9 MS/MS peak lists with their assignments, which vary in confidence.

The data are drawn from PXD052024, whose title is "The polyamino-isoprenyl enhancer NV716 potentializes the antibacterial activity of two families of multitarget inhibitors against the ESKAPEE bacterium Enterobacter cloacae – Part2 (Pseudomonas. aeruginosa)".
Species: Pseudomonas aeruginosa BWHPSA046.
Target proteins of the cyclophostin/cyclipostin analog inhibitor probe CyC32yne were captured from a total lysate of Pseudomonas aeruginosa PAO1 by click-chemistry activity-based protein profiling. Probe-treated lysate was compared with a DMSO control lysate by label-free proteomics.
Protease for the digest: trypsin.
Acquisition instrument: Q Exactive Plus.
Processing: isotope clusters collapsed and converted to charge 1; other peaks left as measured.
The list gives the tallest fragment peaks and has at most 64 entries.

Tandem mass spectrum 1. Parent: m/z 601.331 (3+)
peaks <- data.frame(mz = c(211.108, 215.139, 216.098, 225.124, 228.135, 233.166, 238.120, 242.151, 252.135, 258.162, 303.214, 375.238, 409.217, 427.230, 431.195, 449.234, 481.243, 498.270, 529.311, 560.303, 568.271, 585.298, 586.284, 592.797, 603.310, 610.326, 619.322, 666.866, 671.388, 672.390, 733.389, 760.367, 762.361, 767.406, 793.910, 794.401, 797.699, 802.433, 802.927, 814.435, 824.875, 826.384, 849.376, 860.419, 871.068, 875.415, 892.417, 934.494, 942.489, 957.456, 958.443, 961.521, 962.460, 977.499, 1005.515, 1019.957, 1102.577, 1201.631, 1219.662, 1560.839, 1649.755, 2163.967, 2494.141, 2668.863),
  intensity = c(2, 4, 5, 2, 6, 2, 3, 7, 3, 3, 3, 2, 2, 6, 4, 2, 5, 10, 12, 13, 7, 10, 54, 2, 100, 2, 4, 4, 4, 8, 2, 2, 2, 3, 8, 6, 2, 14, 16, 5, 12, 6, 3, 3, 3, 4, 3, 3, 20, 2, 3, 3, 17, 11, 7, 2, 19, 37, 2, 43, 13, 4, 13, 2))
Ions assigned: y2 +KR = 303.214; y4 +PE = 529.311; y7 +GID = 814.435; y8 +Y = 977.499; y10 +AK(carb) = 1219.662; y10 2+ = 610.326; y11 2+ +I = 666.866; y14 2+ +AEA = 802.433; y10-H2O = 1201.631; y14-NH3 2+ = 793.910
Proposed sequence: VVAEAIAK(carb)YGIDPEKR (prob. 40%) or other (prob. 60%)
Measured neutral mass: 1800.971 Da

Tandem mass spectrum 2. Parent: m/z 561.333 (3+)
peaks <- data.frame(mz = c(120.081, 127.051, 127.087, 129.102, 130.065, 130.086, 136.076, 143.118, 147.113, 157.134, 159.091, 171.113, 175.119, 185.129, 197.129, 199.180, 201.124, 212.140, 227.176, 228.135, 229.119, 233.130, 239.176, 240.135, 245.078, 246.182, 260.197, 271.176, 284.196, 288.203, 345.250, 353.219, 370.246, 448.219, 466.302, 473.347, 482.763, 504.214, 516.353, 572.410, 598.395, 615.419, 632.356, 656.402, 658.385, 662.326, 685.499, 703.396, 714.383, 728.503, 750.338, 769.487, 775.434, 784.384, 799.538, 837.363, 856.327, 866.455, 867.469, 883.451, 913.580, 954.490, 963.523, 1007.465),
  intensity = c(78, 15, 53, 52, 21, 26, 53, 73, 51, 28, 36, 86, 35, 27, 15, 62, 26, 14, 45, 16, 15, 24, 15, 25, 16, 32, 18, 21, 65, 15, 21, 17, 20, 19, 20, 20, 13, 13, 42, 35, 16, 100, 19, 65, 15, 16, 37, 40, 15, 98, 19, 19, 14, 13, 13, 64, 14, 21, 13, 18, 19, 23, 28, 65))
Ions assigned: y1 +K = 147.113; y2 +V = 246.182; y3 +V = 345.250; y4 +K(carb) = 516.353; y5 +V = 615.419; y6 +L = 728.503; y7 +A = 799.538; y8 +N = 913.580; b2 +VA = 171.113; b3 +L = 284.196; b8 = 883.451; b9 +A = 954.490; y1-H2O = 129.102; y1-NH3 = 130.086; y5-NH3 = 598.395; a2 = 143.118; int(VK(carb)V) = 370.246
Proposed sequence: VALLDEQNALVK(carb)VVK (prob. 90%)
Chemical formula: C75H132N20O23
Share of listed intensity explained: 37%
Protein's organism: Pseudomonas aeruginosa
Measured neutral mass: 1680.977 Da
Residues the ladder does not order: V1-A2, L4-Q7

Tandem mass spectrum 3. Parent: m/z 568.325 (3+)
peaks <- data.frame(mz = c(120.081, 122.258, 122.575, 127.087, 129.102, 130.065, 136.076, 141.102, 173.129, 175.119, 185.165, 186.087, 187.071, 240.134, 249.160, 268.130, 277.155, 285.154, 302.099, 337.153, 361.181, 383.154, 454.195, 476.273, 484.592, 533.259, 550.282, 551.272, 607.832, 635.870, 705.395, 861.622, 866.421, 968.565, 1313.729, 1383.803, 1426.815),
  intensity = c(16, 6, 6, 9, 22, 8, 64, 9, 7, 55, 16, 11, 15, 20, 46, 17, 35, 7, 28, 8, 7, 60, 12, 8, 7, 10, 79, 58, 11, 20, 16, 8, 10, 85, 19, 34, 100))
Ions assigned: nothing assigned
Proposed sequence: no peptide assigned
Measured neutral mass: 1701.953 Da

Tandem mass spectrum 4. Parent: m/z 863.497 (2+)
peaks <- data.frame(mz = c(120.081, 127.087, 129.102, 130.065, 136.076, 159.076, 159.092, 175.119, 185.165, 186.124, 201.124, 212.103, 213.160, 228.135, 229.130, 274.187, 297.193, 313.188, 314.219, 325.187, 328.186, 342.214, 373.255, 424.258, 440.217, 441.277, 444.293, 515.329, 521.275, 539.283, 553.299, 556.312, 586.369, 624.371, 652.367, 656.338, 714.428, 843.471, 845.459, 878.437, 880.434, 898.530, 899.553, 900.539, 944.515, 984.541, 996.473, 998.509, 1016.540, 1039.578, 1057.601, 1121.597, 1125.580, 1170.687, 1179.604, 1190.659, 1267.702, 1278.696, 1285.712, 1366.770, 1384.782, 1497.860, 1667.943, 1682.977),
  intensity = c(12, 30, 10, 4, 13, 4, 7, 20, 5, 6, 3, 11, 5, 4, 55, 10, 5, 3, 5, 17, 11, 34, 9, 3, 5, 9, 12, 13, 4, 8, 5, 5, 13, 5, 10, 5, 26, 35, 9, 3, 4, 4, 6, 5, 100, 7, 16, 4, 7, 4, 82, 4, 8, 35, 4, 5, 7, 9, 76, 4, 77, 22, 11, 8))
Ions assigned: y1 +R = 175.119; y2 +V = 274.187; y3 +V = 373.255; y4 +A = 444.293; y5 +A = 515.329; y6 +A = 586.369; y7 +Q = 714.428; y8 +E = 843.471; y9 +T = 944.515; y10 +L = 1057.601; y11 +L = 1170.687; y12 +D = 1285.712; y13 +V = 1384.782; y14 +I = 1497.860; b2 +GK(carb) = 229.130; b3 +I = 342.214; b4 +V = 441.277; b5 +D = 556.312; y12-H2O = 1267.702; y13-H2O = 1366.770; b2-NH3 = 212.103; b3-NH3 = 325.187; b4-NH3 = 424.258; b5-NH3 = 539.283; b6-NH3 = 652.367; a3 = 314.219; int(IV-CO) = 185.165; int(IV) = 213.160; int(AAAV) = 313.188; int(IVD) = 328.186
Proposed sequence: GK(carb)IVDLLTEQAAAVVR (prob. 80%) or (carb)-GKIVDLLTEQAAAVVR (prob. 5%)
Same sequence; the site is what is uncertain.
Protein's organism: Pseudomonas aeruginosa
Measured neutral mass: 1724.979 Da

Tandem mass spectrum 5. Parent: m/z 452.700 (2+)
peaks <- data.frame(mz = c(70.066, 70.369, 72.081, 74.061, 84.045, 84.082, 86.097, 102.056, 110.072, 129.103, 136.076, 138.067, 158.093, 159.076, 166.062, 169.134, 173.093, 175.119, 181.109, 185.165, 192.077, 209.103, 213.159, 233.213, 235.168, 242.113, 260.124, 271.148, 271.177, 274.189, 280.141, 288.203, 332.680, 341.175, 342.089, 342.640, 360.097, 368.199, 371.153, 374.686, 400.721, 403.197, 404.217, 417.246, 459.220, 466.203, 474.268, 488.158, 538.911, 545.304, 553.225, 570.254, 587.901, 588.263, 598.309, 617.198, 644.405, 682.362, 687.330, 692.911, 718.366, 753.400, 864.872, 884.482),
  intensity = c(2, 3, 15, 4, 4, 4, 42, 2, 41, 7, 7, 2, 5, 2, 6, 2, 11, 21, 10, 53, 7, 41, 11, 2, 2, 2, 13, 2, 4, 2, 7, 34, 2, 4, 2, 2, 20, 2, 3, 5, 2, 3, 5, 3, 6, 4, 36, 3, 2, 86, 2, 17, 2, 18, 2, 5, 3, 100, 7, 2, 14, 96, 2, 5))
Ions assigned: y1 +R = 175.119; y2 +L = 288.203; y3 +E = 417.246; y4 +G = 474.268; y5 +A = 545.304; y6 +H = 682.362; y7 +A = 753.400; b3 +C(triox)AH = 360.097; b5 +AG = 488.158; b6 +E = 617.198; y1-NH3 = 158.093; y2-NH3 = 271.177; y6-H2O 2+ = 332.680; y7-H2O 2+ = 368.199; b3-H2O = 342.089; int(AH-CO) = 181.109; int(AH) = 209.103; int(AHA) = 280.141; immonium E-H2O = 84.045; immonium L/I = 86.097; immonium E = 102.056; immonium H = 110.072
Proposed sequence: C(triox)AHAGELR (prob. 90%)
Chemical formula: C34H57N13O14S
Share of listed intensity explained: 68%
Protein's organism: Pseudomonas aeruginosa
Measured neutral mass: 903.385 Da
Residues the ladder does not order: none

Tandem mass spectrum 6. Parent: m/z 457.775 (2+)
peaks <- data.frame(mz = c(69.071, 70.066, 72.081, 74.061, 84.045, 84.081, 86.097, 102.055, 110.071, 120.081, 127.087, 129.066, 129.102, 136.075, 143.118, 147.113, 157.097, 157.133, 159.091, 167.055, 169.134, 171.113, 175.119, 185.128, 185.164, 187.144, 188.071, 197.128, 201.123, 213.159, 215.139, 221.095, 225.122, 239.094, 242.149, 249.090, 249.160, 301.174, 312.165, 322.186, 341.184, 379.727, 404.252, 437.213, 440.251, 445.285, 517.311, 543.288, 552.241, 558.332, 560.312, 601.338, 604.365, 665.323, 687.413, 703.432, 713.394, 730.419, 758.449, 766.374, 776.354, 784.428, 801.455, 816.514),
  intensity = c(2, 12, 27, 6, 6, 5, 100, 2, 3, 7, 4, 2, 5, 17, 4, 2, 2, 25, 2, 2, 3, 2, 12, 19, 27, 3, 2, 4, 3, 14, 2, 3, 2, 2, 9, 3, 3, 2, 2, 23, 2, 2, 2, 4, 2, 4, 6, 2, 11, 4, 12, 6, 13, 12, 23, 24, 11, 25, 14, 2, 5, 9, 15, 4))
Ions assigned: y1 +R = 175.119; y3 +VK(carb) = 445.285; y4 +D = 560.312; y6 +GL = 730.419; y7 +A = 801.455; b2 +IA = 185.128; b3 +G = 242.149; y4-NH3 = 543.288; y6-NH3 = 713.394; y7-NH3 = 784.428; a2 = 157.133; int(AG) = 129.066; int(GL-CO) = 143.118; int(GL) = 171.113; immonium V = 72.081; immonium L/I = 86.097
Proposed sequence: IAGLDVK(carb)R (prob. 90%)
Chemical formula: C39H71N13O12
Share of listed intensity explained: 47%
Protein's organism: Pseudomonas aeruginosa
Measured neutral mass: 913.535 Da
Residues the ladder does not order: V6-K7

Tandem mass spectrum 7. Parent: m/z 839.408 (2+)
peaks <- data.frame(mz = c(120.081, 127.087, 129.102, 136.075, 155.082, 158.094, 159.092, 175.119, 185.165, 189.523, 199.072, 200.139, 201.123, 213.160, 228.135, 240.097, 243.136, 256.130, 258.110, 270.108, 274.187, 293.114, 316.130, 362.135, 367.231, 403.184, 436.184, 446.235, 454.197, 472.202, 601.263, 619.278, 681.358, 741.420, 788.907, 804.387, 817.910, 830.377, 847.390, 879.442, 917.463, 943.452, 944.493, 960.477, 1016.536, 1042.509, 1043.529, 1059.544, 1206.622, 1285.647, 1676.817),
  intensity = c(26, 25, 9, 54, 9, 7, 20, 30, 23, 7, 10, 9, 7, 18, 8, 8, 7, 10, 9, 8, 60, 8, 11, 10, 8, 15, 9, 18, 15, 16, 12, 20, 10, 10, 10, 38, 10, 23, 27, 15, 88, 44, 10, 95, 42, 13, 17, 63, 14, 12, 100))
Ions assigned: y1 +R = 175.119; y2 +V = 274.187; y4 +GD = 446.235; y7 +DDK(carb) = 847.390; y8 +I = 960.477; y9 +V = 1059.544; y10 +F = 1206.622; b5 = 472.202; b6 +F = 619.278; y1-NH3 = 158.094; y7-NH3 = 830.377; y8-NH3 = 943.452; y9-NH3 = 1042.509; b2-H2O = 199.072; b5-H2O = 454.197; b6-H2O = 601.263; int(GP-CO) = 127.087; int(GP) = 155.082; int(VI-CO) = 185.165; int(VI) = 213.160; int(TGP) = 256.130; immonium F = 120.081
Proposed sequence: DTGPTFVIDDK(carb)GDVR (prob. 85%) or other (prob. 15%)
Chemical formula: C71H112N20O27
Share of listed intensity explained: 50%
Protein's organism: Pseudomonas aeruginosa
Measured neutral mass: 1676.801 Da
Residues the ladder does not order: D1-T5, D9-K11, G12-D13

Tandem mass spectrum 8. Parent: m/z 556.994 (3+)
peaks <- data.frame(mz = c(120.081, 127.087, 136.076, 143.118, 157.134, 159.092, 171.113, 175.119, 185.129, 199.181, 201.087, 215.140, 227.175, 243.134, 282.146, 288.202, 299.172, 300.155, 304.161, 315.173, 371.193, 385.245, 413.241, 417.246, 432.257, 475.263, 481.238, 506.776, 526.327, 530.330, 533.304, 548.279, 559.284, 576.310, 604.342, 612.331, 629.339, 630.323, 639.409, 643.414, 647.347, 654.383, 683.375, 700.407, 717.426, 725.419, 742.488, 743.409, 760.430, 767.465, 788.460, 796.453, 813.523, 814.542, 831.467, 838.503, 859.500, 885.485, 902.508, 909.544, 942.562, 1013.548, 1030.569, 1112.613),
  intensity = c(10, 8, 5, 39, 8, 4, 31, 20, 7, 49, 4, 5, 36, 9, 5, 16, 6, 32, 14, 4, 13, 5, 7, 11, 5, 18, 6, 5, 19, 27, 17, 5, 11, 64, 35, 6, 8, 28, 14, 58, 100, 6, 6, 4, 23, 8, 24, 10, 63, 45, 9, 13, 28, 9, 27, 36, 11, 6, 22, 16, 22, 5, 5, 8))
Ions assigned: y1 +R = 175.119; y2 +E = 304.161; y3 +K(carb) = 475.263; y4 +T = 576.310; y5 +A = 647.347; y6 +L = 760.430; y7 +A = 831.467; y8 +A = 902.508; y9 +Q = 1030.569; b2 +IL = 227.175; b5 +LEG = 526.327; b6 +L = 639.409; b7 +Q = 767.465; b8 +A = 838.503; b9 +A = 909.544; y4-NH3 = 559.284; y5-H2O = 629.339; y5-NH3 = 630.323; y5-H2O 2+ = 315.173; y6-NH3 = 743.409; y8-NH3 = 885.485; y9-H2O 2+ = 506.776; a2 = 199.181; int(GL-CO) = 143.118; int(AL-CO) = 157.134; int(GL) = 171.113; int(AL) = 185.129; int(LE-CO) = 215.140; int(LE) = 243.134; int(LEG-H2O) = 282.146; int(GLQ) = 299.172; int(LEG) = 300.155; int(LLEG) = 413.241
Proposed sequence: ILLEGLQAALATK(carb)ER (prob. 45%) or IILEGLQAALATK(carb)ER (prob. 45%)
These differ only by I and L, which have the same mass.
Measured neutral mass: 1667.960 Da

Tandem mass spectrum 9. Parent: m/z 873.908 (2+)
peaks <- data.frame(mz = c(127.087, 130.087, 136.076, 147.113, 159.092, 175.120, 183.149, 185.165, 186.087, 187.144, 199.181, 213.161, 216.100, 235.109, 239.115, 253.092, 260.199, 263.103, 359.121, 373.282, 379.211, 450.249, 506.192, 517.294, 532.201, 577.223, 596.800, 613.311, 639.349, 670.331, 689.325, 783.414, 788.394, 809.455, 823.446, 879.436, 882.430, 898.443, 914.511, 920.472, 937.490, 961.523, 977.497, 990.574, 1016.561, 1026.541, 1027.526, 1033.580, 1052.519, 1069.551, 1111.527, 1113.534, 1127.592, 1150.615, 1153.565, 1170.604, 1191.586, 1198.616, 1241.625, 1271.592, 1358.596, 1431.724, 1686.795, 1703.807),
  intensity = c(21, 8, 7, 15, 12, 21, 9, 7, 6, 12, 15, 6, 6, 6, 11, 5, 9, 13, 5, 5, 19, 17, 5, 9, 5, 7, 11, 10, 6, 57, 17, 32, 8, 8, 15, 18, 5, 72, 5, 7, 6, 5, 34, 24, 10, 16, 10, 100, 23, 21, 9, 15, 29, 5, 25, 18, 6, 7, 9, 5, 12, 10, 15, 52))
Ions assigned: y1 +R = 175.120; y3 +GF = 379.211; y4 +A = 450.249; y5 +Y = 613.311; y6 +G = 670.331; y7 +L = 783.414; y8 +D = 898.443; y9 +K(carb) = 1069.551; y10 +T = 1170.604; y11 +A = 1241.625; b2 +FD = 263.103; b4 +EN = 506.192; b5 +A = 577.223; y9-NH3 = 1052.519; y10-NH3 = 1153.565; a2 = 235.109; int(DEN) = 359.121; immonium Y = 136.076
Proposed sequence: FDENATK(carb)DLGYAGFR (prob. 90%)
Chemical formula: C77H111N21O26
Share of listed intensity explained: 37%
Protein's organism: Pseudomonas aeruginosa
Measured neutral mass: 1745.801 Da
Residues the ladder does not order: F1-D2, E3-N4, G13-F14